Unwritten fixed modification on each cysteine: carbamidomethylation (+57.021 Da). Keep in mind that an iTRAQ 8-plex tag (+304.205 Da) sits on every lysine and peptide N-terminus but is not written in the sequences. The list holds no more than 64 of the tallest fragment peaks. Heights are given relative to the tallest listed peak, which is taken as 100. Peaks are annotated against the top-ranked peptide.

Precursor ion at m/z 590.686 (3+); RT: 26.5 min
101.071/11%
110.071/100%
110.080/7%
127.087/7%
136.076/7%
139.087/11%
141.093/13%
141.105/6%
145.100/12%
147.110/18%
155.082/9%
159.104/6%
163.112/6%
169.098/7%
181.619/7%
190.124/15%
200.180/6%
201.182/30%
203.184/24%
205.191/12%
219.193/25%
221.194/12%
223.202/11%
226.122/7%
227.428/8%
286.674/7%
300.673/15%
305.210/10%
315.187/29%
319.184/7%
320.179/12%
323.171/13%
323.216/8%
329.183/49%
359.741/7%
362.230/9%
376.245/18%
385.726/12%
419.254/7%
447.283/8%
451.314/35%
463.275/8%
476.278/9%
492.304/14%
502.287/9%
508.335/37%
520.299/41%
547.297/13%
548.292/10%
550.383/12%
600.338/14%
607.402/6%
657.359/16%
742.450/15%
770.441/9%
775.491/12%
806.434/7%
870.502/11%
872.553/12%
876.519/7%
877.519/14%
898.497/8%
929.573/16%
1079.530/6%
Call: unidentified

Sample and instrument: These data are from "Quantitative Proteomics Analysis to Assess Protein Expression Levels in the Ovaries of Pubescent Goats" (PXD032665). Origin (species): Capra hircus. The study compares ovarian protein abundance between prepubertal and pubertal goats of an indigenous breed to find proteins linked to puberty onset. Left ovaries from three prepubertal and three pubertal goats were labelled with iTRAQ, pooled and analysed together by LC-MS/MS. Recorded for this sample: strain: Anhui white goat; material: ovary; itraq mix: prepubertal and pubertal ovaries. Digestion: trypsin. Instrument: Q Exactive HF.